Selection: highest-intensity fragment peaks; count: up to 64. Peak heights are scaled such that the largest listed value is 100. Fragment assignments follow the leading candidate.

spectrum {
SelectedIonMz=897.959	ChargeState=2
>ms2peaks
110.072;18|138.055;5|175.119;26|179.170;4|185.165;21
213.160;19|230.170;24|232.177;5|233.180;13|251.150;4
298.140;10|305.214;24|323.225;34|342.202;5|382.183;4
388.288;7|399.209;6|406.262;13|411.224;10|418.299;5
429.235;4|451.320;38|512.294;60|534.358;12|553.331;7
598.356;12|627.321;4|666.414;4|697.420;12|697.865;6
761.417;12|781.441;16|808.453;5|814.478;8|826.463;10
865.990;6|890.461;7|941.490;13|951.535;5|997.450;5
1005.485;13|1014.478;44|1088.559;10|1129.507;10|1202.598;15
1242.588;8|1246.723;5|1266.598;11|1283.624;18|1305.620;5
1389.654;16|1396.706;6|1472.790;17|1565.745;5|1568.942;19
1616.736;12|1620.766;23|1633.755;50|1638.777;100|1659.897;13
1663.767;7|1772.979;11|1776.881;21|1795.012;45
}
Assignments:
175.12	y1+
399.21	y3+
512.29	y4+
627.32	y5+
1014.48	y8+
1129.51	y9+
1242.59	y10+
1389.65	y11+
406.26	b1+
553.33	b2+
666.41	b3+
781.44	b4+
1283.62	b8+
1396.71	b9+
382.18	y3-NH3+
997.45	y8-NH3+
1266.60	b8-NH3+
342.20	IDL internal
110.07	immonium H
305.21	intact tag
Candidate sequences: {"(tmtpro)-TFLDNC(cam)IDLHSR": "almost certain"}
Molecular formula: C71[13C]7H124N20[15N]2O24S; Theoretical neutral mass: 1793.9055 Da; Bonds covered: 8 of 11; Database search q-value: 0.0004; Order not shown by the fragments: N5-I7, H10-S11

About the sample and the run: The sample is from Python bivittatus. Recorded for this sample: material: heart ventricle tissue; mixed: pooled feeding timepoints (TMT multiplex). enzyme=trypsin. Instrument for these spectra: Q Exactive HF-X. The software merged each recognised isotope cluster into one peak at charge 1.